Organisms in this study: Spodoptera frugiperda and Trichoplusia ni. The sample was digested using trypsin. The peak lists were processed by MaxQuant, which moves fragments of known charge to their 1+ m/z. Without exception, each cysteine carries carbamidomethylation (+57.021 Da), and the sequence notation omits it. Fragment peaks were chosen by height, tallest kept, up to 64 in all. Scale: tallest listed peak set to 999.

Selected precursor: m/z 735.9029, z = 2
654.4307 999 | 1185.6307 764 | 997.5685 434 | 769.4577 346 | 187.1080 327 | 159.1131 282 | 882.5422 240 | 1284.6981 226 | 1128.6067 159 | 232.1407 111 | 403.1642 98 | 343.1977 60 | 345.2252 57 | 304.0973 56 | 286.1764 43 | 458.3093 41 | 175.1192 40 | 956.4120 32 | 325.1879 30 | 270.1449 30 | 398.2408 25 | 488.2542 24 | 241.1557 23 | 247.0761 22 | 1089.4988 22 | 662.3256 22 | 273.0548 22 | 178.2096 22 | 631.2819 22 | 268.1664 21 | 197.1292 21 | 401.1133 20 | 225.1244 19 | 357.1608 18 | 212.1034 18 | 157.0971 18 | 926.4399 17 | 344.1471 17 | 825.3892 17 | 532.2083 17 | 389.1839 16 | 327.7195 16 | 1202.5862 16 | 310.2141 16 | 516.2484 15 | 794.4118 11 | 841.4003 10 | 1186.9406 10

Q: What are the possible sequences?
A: SVVGMDIDPVLIGR
Est. probability: 99%

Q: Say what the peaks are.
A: 157.0971 -> int(VG), 159.1131 -> a2, 175.1192 -> y1, 187.1080 -> b2, 197.1292 -> int(PV), 232.1407 -> y2, 247.0761 -> int(MD), 268.1664 -> b3-H2O, 286.1764 -> b3, 304.0973 -> int(GMD), 310.2141 -> int(PVL), 325.1879 -> b4-H2O, 343.1977 -> b4, 344.1471 -> int(DID), 345.2252 -> y3, 403.1642 -> int(VGMD), 458.3093 -> y4, 654.4307 -> y6, 769.4577 -> y7, 882.5422 -> y8, 997.5685 -> y9, 1128.6067 -> y10, 1185.6307 -> y11, 1284.6981 -> y12

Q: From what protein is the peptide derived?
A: RNA methyltransferase (LOC118266925, A0A2H1WLZ8, Spodoptera frugiperda), residues 402 to 415 (other genes whose proteins hold it: 1).